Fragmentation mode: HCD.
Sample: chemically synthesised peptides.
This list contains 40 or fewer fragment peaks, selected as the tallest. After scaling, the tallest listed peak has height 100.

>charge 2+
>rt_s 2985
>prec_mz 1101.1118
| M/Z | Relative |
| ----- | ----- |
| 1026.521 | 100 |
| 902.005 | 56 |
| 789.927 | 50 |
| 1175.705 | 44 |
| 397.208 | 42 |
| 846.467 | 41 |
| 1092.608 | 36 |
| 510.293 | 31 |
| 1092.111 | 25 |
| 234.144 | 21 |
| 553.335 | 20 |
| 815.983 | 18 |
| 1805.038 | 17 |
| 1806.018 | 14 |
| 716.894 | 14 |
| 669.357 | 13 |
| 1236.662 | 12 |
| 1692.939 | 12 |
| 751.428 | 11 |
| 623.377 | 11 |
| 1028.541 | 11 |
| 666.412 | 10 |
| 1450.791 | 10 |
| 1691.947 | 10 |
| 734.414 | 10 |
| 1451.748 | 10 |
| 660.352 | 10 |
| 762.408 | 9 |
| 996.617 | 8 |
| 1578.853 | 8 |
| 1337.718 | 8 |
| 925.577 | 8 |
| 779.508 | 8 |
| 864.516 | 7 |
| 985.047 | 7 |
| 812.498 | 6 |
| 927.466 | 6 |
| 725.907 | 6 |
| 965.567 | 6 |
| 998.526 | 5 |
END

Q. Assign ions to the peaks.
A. y2 (234.144); y3 (397.208); y4 (510.293); internal PLTLQ (553.335); y5 (623.377); b13-H2O++ (660.352); b13++ (669.357); b14-H2O++ (716.894); b14++ (725.907); y6-NH3 (734.414); y6 (751.428); b15++ (789.927); y14++ (815.983); b16++ (846.467); y7 (864.516); y16++ (902.005); b9 (927.466); y8 (965.567); a10 (998.526); b10 (1026.521); precursor-H2O++ (1092.111); precursor-NH3++ (1092.608); y10 (1175.705); b12 (1236.662); b13 (1337.718); b14 (1450.791); b15 (1578.853); b16 (1691.947); b16 iso1 (1692.939); b17 (1805.038)

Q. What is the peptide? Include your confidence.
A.
* LGIDGDREAVPLTLQIIYSK | 99%